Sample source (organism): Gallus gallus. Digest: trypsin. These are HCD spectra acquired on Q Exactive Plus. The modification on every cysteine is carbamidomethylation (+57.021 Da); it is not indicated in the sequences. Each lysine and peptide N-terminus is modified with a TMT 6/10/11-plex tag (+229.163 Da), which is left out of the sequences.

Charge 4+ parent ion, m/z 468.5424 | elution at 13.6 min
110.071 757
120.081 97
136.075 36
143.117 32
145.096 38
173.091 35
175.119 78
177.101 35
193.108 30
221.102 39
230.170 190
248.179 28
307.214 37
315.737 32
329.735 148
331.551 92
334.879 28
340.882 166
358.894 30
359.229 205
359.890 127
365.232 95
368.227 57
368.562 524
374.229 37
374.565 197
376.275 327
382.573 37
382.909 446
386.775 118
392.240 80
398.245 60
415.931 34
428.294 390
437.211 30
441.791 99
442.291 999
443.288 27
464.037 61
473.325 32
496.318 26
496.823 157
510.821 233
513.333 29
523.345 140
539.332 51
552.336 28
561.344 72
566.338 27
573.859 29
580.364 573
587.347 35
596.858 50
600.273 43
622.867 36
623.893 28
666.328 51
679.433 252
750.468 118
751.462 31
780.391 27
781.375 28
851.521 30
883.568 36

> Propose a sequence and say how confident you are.
KAPQHTAVGFK (prob. 99%)

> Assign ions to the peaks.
{"b4(2+)": 442.291, "immonium H": 110.071, "y3": 580.364, "y1": 376.275, "y4": 679.433, "b5(2+)": 510.821, "b6(3+)": 374.565, "tag ion": 230.170, "b5(3+)": 340.882, "b2(2+)": 329.735, "y2": 523.345, "y5": 750.468, "immonium F": 120.081, "b6(2+)": 561.344, "precursor-H2O(4+)": 464.037, "b7(3+)": 398.245, "b7(2+)": 596.858, "TA-CO internal": 145.096, "b4": 883.568, "TA internal": 173.091, "y6": 851.521, "b6-H2O(2+)": 552.336}

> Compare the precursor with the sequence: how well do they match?
That is an error of +0.4 ppm, since the calculated m/z is 468.5422.

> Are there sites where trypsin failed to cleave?
Yes, 1: after K1.